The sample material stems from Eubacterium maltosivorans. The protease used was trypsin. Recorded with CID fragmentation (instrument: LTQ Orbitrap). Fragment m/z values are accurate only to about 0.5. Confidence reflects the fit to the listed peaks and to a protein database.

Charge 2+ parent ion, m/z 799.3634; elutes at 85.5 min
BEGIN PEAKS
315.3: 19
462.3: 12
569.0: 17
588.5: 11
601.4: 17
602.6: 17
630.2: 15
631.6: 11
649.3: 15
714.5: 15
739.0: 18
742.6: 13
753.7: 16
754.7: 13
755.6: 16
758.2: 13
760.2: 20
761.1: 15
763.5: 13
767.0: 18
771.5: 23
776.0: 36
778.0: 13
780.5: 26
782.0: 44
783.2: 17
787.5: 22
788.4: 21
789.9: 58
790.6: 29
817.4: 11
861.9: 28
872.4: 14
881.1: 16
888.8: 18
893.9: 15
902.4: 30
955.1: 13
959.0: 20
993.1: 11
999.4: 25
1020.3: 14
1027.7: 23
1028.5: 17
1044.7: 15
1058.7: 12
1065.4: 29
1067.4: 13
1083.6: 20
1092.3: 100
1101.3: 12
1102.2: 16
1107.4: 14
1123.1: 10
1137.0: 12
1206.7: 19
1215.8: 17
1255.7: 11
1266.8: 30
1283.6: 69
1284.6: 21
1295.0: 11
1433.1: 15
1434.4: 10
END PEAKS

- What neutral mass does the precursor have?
  Subtract 1.00728 from the m/z and multiply the result by 2: 1596.712 Da.

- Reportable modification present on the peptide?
  None to report.

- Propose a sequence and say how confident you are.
  WQFAYNADSPDGVK - 0.99

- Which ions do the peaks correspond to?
  b2+ (315.3), b3+ (462.3), y11++ (569.0), parent-H2O++ (789.9), y9+ (902.4), y10+ or b9-H2O+ (1065.4), b9+ (1083.6), y12+ (1283.6), y12+ M+1 (1284.6)

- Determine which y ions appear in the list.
  y9, y11 and y12.